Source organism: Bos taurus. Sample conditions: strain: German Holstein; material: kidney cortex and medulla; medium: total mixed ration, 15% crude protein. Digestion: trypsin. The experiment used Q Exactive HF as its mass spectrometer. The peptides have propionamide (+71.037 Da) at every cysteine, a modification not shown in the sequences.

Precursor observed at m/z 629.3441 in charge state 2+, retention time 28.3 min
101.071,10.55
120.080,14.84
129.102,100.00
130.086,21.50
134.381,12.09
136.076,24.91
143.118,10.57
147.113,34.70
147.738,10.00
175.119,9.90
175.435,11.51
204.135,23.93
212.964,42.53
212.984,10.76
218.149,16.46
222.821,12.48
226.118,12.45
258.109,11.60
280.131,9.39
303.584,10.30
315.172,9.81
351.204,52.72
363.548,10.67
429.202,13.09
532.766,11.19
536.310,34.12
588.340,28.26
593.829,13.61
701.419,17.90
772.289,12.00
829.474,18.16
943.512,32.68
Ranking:
#1 ADKNQIAAEVAK (very strong, 99%)
Matched intensity: 53%; From protein: Methionine--tRNA ligase, cytoplasmic (MARS1, Q2T9L8); Taxon: Bos taurus; Precursor neutral mass: 1256.674 Da
Peak assignments: {"y1": 147.113, "y2": 218.149, "y6": 588.340, "y7": 701.419, "y8": 829.474, "y9": 943.512, "y10++": 536.310, "y11++": 593.829, "b3": 315.172, "b4": 429.202, "y1-H2O": 129.102, "y1-NH3": 130.086, "immonium Q": 101.071}